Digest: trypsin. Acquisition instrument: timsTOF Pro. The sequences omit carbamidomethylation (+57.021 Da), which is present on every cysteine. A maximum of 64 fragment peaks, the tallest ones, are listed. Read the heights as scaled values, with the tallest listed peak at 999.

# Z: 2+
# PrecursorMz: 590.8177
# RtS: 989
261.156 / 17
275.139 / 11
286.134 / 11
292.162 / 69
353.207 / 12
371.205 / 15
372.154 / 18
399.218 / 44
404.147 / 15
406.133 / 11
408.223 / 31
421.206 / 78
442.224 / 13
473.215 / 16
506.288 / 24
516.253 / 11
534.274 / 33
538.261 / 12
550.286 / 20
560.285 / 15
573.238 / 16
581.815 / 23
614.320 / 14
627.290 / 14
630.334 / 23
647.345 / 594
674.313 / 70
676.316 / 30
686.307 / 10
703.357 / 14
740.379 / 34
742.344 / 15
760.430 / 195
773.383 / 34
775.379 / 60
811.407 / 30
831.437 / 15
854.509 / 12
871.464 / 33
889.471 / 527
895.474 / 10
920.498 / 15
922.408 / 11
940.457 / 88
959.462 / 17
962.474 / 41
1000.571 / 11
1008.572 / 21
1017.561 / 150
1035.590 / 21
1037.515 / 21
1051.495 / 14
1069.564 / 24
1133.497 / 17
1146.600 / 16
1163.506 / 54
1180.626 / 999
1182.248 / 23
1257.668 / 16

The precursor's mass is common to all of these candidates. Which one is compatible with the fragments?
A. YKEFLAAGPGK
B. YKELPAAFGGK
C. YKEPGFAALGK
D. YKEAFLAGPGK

B, which is YKELPAAFGGK. b and y ions with a match: 5 for A, 9 for B, 5 for C and 5 for D.

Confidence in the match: 0.99
Fragment assignments:
1180.626 → precursor
647.345 → y7
889.471 → y9
760.430 → y8
1017.561 → y10
421.206 → b3
292.162 → b2
871.464 → y9-H2O
408.223 → y4
630.334 → y7-NH3
581.815 → precursor-H2O++
550.286 → y6
261.156 → y3
920.498 → b8
614.320 → b5-NH3
275.139 → b2-NH3
Likely interfering peptide: IQEAIDTYTK (2+, m/z 591.30): b4 442.224, y5 627.290, y6 740.379, y8 940.457